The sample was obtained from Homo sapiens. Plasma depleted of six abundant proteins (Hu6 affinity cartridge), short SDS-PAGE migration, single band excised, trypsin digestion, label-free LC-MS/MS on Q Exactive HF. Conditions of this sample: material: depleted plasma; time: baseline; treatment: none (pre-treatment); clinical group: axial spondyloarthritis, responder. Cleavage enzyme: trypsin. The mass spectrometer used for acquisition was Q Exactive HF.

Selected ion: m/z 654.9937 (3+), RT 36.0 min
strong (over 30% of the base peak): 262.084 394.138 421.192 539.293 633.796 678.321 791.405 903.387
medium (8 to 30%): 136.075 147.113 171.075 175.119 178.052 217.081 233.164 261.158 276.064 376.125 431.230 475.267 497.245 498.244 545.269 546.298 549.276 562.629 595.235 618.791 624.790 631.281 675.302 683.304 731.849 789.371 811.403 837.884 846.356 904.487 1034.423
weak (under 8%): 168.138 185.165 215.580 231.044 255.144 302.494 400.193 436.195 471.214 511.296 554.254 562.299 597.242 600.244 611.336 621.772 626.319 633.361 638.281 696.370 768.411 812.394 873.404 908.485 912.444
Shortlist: {"RPQDAKN(deam)TM(ox)ILEIC(cam)TR": "90%"}
PTMs: deamidation on N7, oxidation on M9 and carbamidomethylation on C14; Molecular formula: C80H139N25O28S2; Error: -3.6 ppm; Source protein: Complement C3 (C3, P01024); Residues: 1376-1391; Taxon: Homo sapiens; Order not fixed by the main ion series: R1-D4, A5-K6, C14-T15
Annotated peaks: y(1) = 175.119, y(3) = 436.195, b(4) = 497.245, y(4) = 549.276, y(5) = 678.321, b(6) = 696.370, y(6) = 791.405, b(7) = 811.403, y(7) = 904.487, b(8) = 912.444